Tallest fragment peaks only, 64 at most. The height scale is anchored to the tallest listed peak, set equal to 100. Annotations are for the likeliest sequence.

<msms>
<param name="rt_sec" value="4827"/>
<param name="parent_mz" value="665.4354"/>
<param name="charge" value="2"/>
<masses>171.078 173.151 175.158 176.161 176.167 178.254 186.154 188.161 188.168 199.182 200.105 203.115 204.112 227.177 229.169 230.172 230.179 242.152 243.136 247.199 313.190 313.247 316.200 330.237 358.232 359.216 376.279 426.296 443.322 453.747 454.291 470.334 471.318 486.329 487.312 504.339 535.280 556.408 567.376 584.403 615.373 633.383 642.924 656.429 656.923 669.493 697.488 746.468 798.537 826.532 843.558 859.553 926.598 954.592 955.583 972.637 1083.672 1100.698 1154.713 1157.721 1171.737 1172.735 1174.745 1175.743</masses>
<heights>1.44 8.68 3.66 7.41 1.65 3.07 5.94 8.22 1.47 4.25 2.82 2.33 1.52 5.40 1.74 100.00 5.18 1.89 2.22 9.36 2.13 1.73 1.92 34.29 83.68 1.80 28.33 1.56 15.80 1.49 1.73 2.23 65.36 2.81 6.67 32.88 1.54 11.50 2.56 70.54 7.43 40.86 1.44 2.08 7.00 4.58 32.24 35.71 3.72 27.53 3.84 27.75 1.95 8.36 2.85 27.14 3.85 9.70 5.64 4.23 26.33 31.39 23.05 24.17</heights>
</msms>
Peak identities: 376.279 = y1 +K(+229.16), 504.339 = y2 +Q, 633.383 = y3 +E, 746.468 = y4 +I, 859.553 = y5 +L, 972.637 = y6 +L, 358.232 = b1 +(+229.16)-Q, 471.318 = b2 +L, 584.403 = b3 +L, 697.488 = b4 +I, 826.532 = b5 +E, 954.592 = b6 +Q, 486.329 = y2-H2O, 487.312 = y2-NH3, 615.373 = y3-H2O, 454.291 = b2-NH3, 567.376 = b3-NH3, 330.237 = a1, 443.322 = a2, 556.408 = a3, 669.493 = a4, 798.537 = a5, 926.598 = a6, 656.429 = p-H2O++, 656.923 = p-NH3++, 199.182 = internal LL-CO, 227.177 = internal LL, 243.136 = internal IE, 230.172 = cleaved tag
Match: (+229.16)-QLLIEQK(+229.16)
Confidence in the match: 99%
Modifications: a TMT 6/10/11-plex tag on the N-terminus and a TMT 6/10/11-plex tag on K7
Calculated monoisotopic mass: 1328.8433 Da
Precursor mass error: +9.7 ppm
Cleavages seen: 6 of 6
Organism: Desulfitobacterium hafniense

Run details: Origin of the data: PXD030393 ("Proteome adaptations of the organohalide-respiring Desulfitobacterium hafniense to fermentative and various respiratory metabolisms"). The biological material was derived from Desulfitobacterium hafniense DCB-2. The sample: strain: DCB-2; material: cells; extract: OFF-Gel peptide fraction; fraction: 07. Proteolytic enzyme: trypsin. The mass spectrometer used was Orbitrap Fusion Lumos, with HCD as the fragmentation method.